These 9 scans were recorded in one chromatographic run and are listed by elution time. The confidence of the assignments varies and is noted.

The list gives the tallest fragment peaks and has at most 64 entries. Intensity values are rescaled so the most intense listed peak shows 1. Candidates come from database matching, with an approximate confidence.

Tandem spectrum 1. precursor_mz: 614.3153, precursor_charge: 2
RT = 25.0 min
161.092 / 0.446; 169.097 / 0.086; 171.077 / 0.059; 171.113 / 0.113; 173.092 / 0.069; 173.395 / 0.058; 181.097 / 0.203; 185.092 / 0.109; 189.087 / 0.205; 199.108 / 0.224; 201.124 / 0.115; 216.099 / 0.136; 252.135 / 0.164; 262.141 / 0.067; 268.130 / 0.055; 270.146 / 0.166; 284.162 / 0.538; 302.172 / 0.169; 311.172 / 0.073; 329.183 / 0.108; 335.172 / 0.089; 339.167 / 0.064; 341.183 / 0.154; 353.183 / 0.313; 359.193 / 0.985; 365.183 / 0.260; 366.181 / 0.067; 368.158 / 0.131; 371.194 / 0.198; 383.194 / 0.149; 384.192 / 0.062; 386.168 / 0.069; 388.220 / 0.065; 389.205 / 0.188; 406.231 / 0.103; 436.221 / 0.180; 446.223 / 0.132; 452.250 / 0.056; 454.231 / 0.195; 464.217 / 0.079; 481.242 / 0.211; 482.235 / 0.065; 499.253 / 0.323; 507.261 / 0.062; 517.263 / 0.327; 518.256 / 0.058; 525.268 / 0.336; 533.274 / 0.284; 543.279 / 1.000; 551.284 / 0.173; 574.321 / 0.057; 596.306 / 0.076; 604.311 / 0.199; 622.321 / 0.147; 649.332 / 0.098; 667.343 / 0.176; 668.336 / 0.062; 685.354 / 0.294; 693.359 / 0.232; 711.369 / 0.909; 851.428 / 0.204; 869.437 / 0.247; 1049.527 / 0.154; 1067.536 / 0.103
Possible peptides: unassigned
Neutral mass: 1226.616 Da

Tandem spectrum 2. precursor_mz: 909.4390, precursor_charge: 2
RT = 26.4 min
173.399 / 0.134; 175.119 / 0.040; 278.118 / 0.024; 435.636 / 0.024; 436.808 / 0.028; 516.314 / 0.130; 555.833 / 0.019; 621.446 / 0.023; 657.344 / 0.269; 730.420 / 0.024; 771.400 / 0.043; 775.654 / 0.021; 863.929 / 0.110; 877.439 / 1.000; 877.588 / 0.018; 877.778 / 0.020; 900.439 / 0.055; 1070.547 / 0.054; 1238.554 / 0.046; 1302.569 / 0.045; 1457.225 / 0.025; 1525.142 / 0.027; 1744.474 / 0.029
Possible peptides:
- M[+15.9949]EIDSRPNEVDIVER | 90%
Elemental formula: C74H124N22O29S
Theoretical neutral mass: 1816.8625 Da
Taxon: Ferrimicrobium acidiphilum
Neutral mass: 1816.863 Da
Residues whose order the peaks leave open: M1-E2, I3-D4, S5-R6, P7-D11, I12-E14
Fragment annotation: 175.119 y(1), 516.314 y(4), 657.344 y(11)++, 771.400 y(13)++, 877.439 prec-CH4SO++, 900.439 prec-H2O++, 1070.547 y(9), 1302.569 b(11)

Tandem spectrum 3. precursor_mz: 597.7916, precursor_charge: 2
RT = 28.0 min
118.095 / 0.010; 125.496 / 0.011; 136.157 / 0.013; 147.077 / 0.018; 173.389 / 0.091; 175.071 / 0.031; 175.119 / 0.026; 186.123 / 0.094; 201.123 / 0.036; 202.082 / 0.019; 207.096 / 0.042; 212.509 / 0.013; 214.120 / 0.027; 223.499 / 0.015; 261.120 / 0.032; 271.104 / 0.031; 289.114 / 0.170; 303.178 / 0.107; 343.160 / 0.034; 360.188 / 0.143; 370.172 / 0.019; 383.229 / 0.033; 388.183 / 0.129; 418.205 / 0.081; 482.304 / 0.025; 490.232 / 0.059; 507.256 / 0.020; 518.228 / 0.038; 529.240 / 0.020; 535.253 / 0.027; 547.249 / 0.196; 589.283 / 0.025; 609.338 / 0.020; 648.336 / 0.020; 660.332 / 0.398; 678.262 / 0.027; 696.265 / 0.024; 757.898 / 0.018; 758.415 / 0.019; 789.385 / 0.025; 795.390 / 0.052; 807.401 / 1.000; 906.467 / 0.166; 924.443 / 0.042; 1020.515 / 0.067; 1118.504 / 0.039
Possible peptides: unknown
Neutral mass: 1193.569 Da

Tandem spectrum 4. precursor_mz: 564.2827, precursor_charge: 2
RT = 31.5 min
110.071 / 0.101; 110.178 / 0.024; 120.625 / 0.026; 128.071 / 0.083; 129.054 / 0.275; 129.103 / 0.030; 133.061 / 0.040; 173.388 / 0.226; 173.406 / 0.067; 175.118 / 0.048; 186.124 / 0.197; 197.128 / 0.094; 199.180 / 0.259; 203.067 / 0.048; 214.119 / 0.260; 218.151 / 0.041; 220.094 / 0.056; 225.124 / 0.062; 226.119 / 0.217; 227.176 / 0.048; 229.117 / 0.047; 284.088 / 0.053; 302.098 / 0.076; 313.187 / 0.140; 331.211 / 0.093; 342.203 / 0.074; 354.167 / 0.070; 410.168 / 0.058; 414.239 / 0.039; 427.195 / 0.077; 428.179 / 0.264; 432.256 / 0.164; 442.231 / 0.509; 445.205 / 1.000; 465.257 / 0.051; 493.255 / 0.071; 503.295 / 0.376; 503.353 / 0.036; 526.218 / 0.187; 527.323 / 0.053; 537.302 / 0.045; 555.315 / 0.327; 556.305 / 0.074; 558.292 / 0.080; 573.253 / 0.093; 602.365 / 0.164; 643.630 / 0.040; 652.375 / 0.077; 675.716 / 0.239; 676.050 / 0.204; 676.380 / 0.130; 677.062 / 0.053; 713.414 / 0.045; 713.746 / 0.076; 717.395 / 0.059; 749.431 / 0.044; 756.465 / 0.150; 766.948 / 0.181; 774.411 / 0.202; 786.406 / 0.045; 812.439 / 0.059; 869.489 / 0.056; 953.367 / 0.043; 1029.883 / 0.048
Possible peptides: no reliable match
Neutral mass: 1126.551 Da

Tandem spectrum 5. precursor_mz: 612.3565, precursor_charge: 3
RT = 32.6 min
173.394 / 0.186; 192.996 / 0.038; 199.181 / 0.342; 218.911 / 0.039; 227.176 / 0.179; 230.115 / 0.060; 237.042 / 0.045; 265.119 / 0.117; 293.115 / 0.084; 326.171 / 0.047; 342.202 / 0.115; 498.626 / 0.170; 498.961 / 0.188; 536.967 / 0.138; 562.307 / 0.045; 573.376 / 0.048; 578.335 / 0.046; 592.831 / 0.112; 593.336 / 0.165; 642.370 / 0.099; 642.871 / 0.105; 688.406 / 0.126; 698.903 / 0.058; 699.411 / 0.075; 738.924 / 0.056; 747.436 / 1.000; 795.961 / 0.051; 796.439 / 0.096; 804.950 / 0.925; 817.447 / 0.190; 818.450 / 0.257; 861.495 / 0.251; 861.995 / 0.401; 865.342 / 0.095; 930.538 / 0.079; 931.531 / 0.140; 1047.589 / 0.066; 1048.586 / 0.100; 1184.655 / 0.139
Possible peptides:
- ILDPLVHNVTRPLGYK | 90%
Elemental formula: C85H139N23O22
Theoretical neutral mass: 1834.0465 Da
Taxon: Ferrimicrobium acidiphilum
Neutral mass: 1834.048 Da
Residues whose order the peaks leave open: N8-K16
Fragment annotation: 199.181 a(2), 227.176 b(2), 326.171 int(LDP), 342.202 b(3), 498.626 y(13)+++, 498.961 y(13)+++ 13C, 536.967 y(14)+++, 592.831 y(10)++, 642.370 y(11)++, 642.871 y(11)++ 13C, 698.903 y(12)++, 699.411 y(12)++ 13C, 738.924 y(13)-NH3++, 747.436 y(13)++, 796.439 y(14)-NH3++, 804.950 y(14)++, 817.447 y(7)-NH3, 861.495 y(15)++, 861.995 y(15)++ 13C, 1047.589 y(9), 1184.655 y(10)

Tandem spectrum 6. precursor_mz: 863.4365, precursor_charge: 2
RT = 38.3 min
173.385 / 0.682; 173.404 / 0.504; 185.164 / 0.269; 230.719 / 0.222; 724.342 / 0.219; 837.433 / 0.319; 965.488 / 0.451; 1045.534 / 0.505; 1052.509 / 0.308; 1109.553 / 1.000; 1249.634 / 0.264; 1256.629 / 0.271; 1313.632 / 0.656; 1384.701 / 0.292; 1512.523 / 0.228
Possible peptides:
- VLEAGFGSGALTMGM[+15.9949]LR | 45%
- VLEAGFGSGALTM[+15.9949]GMLR | 45%
Taxon: Ferrimicrobium acidiphilum
Neutral mass: 1724.858 Da
Fragment annotation (best match): 185.164 a(2), 724.342 y(6), 837.433 y(7), 965.488 y(9), 1052.509 y(10), 1109.553 y(11), 1249.634 y(13)-CH4SO, 1256.629 y(12), 1313.632 y(13)

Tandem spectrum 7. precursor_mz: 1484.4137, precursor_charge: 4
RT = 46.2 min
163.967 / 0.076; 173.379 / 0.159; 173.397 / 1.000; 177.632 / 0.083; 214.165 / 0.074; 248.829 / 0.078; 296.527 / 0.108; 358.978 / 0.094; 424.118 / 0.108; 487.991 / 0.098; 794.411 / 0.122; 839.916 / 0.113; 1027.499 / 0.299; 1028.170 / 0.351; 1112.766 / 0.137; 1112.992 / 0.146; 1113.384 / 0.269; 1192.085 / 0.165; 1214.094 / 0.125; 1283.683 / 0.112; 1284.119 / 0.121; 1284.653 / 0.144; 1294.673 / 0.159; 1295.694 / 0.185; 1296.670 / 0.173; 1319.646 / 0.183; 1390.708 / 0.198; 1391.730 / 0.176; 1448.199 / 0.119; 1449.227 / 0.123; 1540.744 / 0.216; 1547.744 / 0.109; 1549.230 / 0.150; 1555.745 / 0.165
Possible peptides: unknown
Neutral mass: 5933.626 Da

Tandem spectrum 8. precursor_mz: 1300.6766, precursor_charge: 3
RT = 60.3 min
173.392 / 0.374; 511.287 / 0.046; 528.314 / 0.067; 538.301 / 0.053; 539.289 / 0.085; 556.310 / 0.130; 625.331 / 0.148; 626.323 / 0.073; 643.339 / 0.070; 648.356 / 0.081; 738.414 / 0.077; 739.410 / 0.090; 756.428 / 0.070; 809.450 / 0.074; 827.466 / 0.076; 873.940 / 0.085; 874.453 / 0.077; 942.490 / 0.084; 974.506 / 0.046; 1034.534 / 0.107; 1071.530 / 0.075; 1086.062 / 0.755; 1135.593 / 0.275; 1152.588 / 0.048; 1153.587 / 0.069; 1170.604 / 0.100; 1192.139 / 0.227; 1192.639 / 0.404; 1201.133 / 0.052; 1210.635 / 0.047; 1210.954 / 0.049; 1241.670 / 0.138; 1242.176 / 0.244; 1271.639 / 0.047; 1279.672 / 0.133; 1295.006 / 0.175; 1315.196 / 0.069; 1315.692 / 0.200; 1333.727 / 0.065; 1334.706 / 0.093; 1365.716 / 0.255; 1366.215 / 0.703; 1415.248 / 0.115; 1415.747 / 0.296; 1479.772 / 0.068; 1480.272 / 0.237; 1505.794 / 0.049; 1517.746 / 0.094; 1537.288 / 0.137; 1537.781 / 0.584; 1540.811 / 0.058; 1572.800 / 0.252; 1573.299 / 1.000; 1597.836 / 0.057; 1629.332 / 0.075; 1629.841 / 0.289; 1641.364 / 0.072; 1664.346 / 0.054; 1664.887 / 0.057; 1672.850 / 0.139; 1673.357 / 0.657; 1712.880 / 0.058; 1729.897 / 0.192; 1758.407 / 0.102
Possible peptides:
- TGINGLSIADEVTM[+15.9949]VIVPDLVTAATRPDGTIDLAMWK | 90%
Elemental formula: C171H283N43O56S2
Theoretical neutral mass: 3899.0060 Da
Taxon: Ferrimicrobium acidiphilum
Neutral mass: 3899.008 Da
Residues whose order the peaks leave open: T1-L6, P18-V21, T22-D28, G29-D32, L33-K37
Fragment annotation: 528.314 a(6), 538.301 b(6)-H2O, 539.289 b(6)-NH3, 556.310 b(6), 625.331 b(7)-H2O, 626.323 b(7)-NH3, 643.339 b(7), 648.356 y(5), 738.414 b(8)-H2O, 739.410 b(8)-NH3, 756.428 b(8), 809.450 b(9)-H2O, 827.466 b(9), 873.940 y(16)++, 942.490 b(10), 1034.534 y(9), 1071.530 b(11), 1086.062 y(20)++, 1135.593 y(21)++, 1152.588 b(12)-H2O, 1153.587 b(12)-NH3, 1170.604 b(12), 1192.139 y(22)++, 1192.639 y(22)++ 13C, 1241.670 y(23)++, 1242.176 y(23)++ 13C, 1271.639 b(13), 1295.006 prec-NH3+++, 1315.196 y(24)++, 1315.692 y(24)++ 13C, 1365.716 y(25)++, 1366.215 y(25)++ 13C, 1415.248 y(26)++, 1415.747 y(26)++ 13C, 1479.772 y(27)++, 1517.746 b(15), 1537.288 y(28)++, 1540.811 y(29)-CH4SO++, 1572.800 y(29)++, 1629.332 y(30)++, 1664.346 y(31)-NH3++, 1672.850 y(31)++, 1712.880 b(17)-NH3, 1729.897 b(17)

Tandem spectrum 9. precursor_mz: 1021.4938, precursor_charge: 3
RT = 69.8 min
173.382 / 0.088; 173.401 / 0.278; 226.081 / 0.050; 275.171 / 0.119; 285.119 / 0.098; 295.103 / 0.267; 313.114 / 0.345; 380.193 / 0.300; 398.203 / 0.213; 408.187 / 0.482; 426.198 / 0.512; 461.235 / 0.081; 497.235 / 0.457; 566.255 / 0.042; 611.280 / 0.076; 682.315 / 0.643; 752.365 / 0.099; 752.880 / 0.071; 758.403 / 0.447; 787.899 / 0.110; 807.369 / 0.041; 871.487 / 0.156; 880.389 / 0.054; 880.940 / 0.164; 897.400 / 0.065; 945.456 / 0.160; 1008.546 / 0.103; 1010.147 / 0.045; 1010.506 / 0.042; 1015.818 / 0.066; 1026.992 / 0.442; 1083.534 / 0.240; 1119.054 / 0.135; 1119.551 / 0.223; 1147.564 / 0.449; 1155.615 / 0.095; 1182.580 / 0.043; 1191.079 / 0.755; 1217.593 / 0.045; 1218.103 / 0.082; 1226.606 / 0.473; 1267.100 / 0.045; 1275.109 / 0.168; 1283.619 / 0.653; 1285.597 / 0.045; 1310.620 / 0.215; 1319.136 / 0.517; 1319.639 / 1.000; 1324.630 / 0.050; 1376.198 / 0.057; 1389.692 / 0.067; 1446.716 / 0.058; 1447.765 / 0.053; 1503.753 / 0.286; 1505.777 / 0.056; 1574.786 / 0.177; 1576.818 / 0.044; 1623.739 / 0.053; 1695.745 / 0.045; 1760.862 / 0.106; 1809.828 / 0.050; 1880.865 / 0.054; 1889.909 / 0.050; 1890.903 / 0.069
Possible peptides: unassigned
Neutral mass: 3061.460 Da

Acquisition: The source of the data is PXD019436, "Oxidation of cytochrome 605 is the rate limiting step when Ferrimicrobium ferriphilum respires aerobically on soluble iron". Sample: Ferrimicrobium acidiphilum DSM 19497. Sample conditions: run type: fraction series; strain: DSM 19497; material: cells; fraction: basic reverse phase fraction 04. The peptides come from proteins digested with trypsin. The instrument was Orbitrap Fusion, and the fragmentation method was HCD.